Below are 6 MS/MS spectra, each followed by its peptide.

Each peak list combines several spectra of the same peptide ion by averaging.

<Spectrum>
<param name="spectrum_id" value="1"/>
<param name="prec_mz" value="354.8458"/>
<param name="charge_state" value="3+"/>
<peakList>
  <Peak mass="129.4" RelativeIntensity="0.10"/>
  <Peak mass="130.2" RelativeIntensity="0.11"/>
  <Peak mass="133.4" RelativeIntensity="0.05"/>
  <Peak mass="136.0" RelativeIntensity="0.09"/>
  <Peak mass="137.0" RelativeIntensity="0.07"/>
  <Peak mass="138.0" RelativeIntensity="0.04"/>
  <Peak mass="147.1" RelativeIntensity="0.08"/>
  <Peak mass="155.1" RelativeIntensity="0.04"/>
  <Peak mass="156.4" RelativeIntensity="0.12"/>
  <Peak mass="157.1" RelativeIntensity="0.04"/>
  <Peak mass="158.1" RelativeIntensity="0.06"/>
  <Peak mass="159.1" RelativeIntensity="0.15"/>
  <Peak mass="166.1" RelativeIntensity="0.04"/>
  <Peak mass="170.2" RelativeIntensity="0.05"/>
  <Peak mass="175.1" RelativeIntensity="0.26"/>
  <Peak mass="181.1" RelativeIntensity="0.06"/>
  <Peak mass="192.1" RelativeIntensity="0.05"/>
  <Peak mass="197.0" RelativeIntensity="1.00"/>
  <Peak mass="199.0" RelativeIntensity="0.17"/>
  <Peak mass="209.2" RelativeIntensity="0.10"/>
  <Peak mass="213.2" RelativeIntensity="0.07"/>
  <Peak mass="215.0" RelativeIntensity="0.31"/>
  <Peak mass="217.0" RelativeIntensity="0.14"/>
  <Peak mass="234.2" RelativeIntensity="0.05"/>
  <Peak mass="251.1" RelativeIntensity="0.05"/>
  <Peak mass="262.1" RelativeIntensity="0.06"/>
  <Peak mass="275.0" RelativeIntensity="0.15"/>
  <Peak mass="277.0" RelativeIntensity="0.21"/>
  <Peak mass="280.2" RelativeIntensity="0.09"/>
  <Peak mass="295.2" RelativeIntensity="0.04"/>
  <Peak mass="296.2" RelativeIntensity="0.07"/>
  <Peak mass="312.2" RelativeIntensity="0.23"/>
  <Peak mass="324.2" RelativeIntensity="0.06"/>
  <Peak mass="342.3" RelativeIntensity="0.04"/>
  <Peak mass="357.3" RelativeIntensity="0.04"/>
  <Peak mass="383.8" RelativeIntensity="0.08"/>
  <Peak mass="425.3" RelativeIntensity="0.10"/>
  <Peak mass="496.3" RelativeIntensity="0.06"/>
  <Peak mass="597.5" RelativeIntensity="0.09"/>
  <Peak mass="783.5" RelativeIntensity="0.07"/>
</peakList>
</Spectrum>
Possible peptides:
1) AAHWGDLHR - confident, 98%
Fragment annotation:
  158.1 y1-NH3
  159.1 imm(W)
  175.1 y1
  213.2 y3^2+
  280.2 b3
  295.2 y2-NH3
  312.2 y2
  425.3 y3
  496.3 y8^2+
  597.5 y5
  783.5 y6

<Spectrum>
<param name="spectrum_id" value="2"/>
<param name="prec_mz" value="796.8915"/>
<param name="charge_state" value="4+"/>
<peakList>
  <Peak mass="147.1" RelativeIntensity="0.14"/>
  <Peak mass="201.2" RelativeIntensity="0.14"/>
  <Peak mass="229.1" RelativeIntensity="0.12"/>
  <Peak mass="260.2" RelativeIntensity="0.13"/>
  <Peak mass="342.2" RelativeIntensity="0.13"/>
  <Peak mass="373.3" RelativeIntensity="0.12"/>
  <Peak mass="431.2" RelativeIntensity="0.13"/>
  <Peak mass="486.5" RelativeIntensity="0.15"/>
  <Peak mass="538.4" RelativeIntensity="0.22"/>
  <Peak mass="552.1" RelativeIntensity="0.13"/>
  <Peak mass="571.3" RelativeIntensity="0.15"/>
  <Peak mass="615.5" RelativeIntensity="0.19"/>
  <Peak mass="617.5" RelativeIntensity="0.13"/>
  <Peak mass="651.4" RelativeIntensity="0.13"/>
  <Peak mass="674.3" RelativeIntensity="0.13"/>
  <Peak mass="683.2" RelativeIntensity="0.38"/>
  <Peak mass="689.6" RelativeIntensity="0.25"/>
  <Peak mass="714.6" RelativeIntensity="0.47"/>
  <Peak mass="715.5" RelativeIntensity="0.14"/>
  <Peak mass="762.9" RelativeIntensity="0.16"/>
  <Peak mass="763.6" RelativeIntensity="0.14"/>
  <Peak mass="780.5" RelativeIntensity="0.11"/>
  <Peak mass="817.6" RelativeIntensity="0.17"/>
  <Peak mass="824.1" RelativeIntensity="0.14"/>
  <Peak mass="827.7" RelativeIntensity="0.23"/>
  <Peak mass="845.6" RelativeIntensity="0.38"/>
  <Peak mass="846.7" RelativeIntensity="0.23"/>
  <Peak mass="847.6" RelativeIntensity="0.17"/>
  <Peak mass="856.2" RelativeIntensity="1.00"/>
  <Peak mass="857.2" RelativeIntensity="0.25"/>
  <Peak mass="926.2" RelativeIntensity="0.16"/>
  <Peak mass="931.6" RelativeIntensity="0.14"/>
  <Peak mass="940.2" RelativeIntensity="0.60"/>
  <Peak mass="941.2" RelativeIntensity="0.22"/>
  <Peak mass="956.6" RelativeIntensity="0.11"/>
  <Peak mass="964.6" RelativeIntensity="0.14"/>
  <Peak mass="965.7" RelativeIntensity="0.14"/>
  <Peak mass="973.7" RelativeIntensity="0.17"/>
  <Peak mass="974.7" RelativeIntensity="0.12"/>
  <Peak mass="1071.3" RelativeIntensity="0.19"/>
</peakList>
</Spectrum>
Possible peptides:
1) ADTHLIEGAGHFQM(ox)EGPAFDAQMVEIIIK - confident, 99%
Fragment annotation:
  147.1 y1
  260.2 y2 or a3
  373.3 y3
  486.5 y4
  538.4 b5
  552.1 b11^2+ or b15^3+
  615.5 y5
  651.4 b6
  689.6 b13^2+ or y12^2+
  714.6 y6
  715.5 y6 iso1
  762.9 b14^2+
  780.5 b7
  827.7 b15^2+
  845.6 y7
  846.7 y7 iso1
  856.2 b16^2+
  940.2 b18^2+
  956.6 y8-NH3
  973.7 y8
  974.7 y8 iso1
  1071.3 b20^2+

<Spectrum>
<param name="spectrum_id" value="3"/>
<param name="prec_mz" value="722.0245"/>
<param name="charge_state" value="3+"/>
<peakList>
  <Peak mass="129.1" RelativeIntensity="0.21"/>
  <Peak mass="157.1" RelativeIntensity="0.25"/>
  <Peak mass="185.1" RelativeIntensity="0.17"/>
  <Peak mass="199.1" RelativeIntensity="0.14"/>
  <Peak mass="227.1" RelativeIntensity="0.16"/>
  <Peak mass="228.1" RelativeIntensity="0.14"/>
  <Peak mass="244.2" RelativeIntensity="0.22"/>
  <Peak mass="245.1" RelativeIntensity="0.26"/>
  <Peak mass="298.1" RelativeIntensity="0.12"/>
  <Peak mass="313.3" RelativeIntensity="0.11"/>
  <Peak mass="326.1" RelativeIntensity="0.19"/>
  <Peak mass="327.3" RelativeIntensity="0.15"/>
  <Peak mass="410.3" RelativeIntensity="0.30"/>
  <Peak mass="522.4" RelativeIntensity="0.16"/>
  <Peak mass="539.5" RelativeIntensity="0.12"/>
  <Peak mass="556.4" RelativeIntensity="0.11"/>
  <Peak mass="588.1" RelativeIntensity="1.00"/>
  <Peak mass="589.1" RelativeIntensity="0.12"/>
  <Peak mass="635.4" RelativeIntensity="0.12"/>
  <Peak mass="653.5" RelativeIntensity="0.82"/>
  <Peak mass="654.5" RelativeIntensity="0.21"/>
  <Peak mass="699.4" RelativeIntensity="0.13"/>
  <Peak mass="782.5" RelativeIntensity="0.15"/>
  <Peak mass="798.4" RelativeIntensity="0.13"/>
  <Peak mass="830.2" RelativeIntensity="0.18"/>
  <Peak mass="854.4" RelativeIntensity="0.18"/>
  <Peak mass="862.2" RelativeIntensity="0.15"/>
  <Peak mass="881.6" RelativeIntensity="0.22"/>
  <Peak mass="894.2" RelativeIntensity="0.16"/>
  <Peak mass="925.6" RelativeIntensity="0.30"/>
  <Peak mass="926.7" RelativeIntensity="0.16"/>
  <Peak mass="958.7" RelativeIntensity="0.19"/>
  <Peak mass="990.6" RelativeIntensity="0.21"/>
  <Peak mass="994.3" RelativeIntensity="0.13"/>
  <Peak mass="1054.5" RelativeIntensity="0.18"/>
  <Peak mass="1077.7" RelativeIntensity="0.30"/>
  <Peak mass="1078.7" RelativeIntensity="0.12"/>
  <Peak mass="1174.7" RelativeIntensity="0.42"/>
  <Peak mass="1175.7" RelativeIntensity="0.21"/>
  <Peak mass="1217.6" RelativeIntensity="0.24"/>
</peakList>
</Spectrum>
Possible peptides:
1) EDVANMDNTPPVVEPPSKPK - fairly confident, 90%
Fragment annotation:
  129.1 y1-H2O
  227.1 b2-H2O
  244.2 y2
  245.1 b2
  326.1 b3-H2O
  539.5 y10^2+
  556.4 y5
  588.1 y11^2+
  635.4 y6-H2O
  653.5 y6
  654.5 y6 iso1
  782.5 y7
  881.6 y8
  1077.7 y10
  1078.7 y10 iso1
  1174.7 y11
  1175.7 y11 iso1

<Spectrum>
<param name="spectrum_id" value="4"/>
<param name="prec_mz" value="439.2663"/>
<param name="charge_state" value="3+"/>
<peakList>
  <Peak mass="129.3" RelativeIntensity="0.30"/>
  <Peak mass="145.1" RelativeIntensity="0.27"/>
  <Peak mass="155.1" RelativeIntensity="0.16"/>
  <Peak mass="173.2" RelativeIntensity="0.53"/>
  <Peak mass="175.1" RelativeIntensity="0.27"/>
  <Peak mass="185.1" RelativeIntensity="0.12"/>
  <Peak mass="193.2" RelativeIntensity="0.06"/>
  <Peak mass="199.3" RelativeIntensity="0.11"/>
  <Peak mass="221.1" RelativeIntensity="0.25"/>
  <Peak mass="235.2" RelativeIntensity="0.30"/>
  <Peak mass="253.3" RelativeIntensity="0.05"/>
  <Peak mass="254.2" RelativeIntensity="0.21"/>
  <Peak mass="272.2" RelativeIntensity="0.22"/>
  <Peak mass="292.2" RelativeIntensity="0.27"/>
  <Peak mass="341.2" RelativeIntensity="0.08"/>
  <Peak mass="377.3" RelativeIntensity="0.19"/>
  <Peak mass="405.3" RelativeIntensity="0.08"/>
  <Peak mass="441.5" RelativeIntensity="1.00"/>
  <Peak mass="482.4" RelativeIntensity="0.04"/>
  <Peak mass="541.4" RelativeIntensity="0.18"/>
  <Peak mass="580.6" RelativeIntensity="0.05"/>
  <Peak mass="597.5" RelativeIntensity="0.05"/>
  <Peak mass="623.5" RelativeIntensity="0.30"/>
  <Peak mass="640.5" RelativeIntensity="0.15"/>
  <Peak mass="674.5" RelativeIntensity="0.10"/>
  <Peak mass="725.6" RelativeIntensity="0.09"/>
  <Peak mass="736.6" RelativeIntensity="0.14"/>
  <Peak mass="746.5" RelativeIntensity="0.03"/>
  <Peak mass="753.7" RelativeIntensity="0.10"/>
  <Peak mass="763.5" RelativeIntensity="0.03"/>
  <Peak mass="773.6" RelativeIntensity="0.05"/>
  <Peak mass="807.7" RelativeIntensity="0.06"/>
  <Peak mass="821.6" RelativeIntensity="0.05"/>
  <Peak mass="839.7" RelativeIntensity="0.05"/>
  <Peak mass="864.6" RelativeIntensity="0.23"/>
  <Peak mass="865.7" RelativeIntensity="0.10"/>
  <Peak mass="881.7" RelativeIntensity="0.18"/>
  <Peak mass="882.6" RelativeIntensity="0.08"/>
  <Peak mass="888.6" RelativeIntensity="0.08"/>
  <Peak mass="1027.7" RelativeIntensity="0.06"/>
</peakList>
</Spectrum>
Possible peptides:
1) ATVYGALVLRPR - confident, 99%
Fragment annotation:
  145.1 a2
  155.1 b2-H2O
  173.2 b2
  175.1 y1
  254.2 b3-H2O or y2-H2O
  272.2 y2 or b3
  377.3 y6^2+
  441.5 y8^2+
  541.4 y4
  640.5 y5
  753.7 y6
  807.7 y7-NH3
  864.6 y8-NH3
  865.7 y8-NH3 iso1
  881.7 y8
  882.6 y8 iso1
  888.6 b9

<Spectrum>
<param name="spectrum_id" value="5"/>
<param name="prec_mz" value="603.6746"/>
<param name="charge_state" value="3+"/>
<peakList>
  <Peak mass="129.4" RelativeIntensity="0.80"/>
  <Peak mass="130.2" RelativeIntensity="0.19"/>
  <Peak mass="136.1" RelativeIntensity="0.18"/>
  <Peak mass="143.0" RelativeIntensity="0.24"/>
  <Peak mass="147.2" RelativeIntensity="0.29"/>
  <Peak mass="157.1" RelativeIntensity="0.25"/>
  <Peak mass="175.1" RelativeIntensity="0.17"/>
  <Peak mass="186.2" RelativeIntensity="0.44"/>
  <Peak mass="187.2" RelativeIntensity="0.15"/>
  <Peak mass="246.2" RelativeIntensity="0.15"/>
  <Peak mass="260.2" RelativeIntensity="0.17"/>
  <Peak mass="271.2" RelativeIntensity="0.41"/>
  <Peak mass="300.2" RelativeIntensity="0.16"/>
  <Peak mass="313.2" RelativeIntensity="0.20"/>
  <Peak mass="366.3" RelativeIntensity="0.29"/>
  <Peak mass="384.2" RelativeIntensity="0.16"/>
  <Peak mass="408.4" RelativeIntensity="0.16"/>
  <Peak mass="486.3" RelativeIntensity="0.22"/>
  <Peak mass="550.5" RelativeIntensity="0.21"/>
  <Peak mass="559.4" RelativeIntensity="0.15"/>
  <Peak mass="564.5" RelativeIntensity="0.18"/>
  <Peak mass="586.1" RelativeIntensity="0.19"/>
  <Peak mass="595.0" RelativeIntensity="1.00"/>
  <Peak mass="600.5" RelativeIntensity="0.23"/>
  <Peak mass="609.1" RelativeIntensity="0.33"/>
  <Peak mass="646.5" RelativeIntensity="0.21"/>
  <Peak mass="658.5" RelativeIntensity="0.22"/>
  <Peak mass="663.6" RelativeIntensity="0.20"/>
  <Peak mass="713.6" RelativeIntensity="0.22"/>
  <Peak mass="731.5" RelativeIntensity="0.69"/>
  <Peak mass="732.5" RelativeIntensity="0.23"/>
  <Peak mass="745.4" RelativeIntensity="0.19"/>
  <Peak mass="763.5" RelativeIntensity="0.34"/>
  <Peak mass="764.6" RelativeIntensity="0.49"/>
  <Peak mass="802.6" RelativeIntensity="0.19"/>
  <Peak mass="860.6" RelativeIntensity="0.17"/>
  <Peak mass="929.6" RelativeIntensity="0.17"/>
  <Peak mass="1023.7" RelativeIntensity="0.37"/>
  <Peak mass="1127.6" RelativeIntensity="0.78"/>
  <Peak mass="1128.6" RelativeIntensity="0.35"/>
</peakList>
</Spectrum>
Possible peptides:
1) AAQILGKPDLAPMAWVK - confident, 99%
Fragment annotation:
  143.0 b2
  147.2 y1
  246.2 y2
  271.2 b3
  366.3 b4-H2O or y6^2+
  384.2 b4
  486.3 y4-NH3
  564.5 y10^2+
  713.6 y13^2+
  731.5 y6
  732.5 y6 iso1
  802.6 y7
  860.6 y16-H2O^2+
  1127.6 y10
  1128.6 y10 iso1

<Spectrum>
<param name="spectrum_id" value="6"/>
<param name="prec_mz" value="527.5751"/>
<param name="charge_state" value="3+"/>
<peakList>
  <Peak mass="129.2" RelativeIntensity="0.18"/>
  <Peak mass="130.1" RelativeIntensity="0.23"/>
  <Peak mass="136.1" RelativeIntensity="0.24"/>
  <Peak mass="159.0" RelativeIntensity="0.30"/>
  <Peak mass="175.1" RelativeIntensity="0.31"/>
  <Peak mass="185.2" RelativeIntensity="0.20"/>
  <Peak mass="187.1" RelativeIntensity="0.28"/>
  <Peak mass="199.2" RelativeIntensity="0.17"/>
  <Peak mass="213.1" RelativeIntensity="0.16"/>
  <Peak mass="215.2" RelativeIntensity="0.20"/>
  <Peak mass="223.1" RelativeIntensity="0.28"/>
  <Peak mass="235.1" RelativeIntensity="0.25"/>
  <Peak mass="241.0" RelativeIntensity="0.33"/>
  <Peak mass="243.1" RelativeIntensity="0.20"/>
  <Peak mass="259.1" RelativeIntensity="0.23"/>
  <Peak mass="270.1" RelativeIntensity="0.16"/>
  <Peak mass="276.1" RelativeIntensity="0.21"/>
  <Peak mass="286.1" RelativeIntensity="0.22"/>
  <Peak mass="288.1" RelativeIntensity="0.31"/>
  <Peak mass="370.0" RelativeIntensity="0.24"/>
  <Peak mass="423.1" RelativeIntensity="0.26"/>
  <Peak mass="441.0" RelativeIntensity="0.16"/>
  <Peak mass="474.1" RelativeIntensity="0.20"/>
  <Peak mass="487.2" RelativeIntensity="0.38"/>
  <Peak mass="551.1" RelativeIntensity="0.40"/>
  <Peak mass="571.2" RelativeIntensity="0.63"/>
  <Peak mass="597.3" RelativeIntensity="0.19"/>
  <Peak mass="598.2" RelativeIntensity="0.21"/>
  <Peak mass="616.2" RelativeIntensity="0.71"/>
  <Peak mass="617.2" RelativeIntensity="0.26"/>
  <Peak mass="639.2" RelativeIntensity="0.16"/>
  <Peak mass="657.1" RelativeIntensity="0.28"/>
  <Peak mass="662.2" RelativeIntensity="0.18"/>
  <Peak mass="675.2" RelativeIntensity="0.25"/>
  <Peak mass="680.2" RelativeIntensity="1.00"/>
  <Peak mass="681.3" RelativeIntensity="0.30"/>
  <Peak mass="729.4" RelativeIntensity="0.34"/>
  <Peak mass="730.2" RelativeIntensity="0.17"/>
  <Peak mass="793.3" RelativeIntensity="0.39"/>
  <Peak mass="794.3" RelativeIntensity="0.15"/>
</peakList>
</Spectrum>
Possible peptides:
1) EEEADTLIEQM(ox)TR - confident, 99%
Fragment annotation:
  175.1 y1
  241.0 b2-H2O
  259.1 b2
  276.1 y2
  370.0 b3-H2O
  423.1 y3
  441.0 b4-H2O
  551.1 y4
  597.3 y10^2+
  657.1 b6-H2O
  662.2 y5-H2O or y11^2+
  675.2 b6
  680.2 y5
  681.3 y5 iso1
  793.3 y6
  794.3 y6 iso1

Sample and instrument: Species of origin: Zea mays. The data were collected using HCD fragmentation. Fragment masses are of low resolution, good to about 0.5 m/z.